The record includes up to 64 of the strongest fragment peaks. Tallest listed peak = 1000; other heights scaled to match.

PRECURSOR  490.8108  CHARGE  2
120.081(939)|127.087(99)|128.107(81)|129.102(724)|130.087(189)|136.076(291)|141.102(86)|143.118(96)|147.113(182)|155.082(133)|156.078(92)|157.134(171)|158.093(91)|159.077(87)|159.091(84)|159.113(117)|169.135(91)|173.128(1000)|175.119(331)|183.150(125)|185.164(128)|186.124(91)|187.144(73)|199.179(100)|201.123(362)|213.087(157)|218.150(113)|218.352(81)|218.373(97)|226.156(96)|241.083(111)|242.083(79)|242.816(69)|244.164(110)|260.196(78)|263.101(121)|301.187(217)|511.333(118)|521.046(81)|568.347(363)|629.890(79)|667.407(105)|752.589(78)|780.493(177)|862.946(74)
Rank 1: TVIVGPIGPK (confidence 0.99)
Modifications: none; Theoretical neutral mass: 979.6066 Da; Share of listed intensity explained: 45%; Bonds covered: 7 of 9; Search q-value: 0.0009; Neutral mass: 979.607 Da; Order not shown by the fragments: T1-V2, P6-I7
Fragment ions:
129.102 y_1-H2O
130.087 y_1-NH3
147.113 y_1
173.128 a_2
201.123 b_2
226.156 y_2-H2O
244.164 y_2
301.187 y_3
511.333 y_5
568.347 y_6
667.407 y_7
780.493 y_8

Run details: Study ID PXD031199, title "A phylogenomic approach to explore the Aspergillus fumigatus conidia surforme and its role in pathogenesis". The sample: material: conidial surface peptides (trypsin shaving); medium: potato dextrose agar. The proteins were cleaved with trypsin. The experiment used Q Exactive HF as its mass spectrometer.